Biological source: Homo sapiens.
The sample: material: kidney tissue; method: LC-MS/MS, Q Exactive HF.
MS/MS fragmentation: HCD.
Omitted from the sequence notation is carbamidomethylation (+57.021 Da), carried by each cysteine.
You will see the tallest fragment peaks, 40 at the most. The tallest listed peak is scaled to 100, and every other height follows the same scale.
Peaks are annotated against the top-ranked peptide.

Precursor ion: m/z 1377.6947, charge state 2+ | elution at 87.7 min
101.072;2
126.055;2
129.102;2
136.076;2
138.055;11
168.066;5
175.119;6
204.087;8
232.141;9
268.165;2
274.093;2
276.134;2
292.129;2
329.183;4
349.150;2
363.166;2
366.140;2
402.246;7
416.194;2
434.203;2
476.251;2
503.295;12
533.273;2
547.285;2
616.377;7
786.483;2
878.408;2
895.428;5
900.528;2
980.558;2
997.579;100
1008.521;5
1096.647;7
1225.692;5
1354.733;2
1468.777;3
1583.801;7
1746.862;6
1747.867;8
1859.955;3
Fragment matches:
m/z 101.072: imm Q
m/z 136.076: imm Y
m/z 175.119: y1
m/z 232.141: y2
m/z 276.134: int. QF
m/z 292.129: int. YQ
m/z 329.183: b3
m/z 349.150: int. GYQ
m/z 363.166: int. SQF
m/z 402.246: y4
m/z 434.203: int. SQFA
m/z 476.251: b4
m/z 503.295: y5
m/z 547.285: b5
m/z 616.377: y6
m/z 786.483: y8
m/z 878.408: b8-17
m/z 895.428: b8
m/z 900.528: y10
m/z 980.558: y11-17
m/z 997.579: y11
m/z 1008.521: b9
m/z 1096.647: y12
m/z 1225.692: y13
m/z 1354.733: y14
m/z 1468.777: y15
m/z 1583.801: y16
m/z 1746.862: y17
m/z 1747.867: y17 isotope
m/z 1859.955: y18
Top hit: LSQFAGYQLYDNEEVPGGGIITGIGR (99%)
Mods: none
Taxon: Homo sapiens
Measured neutral mass: 2753.375 Da
Stretches of unproven order: L1-Q3, G6-Q8, G19-I20, G23-I24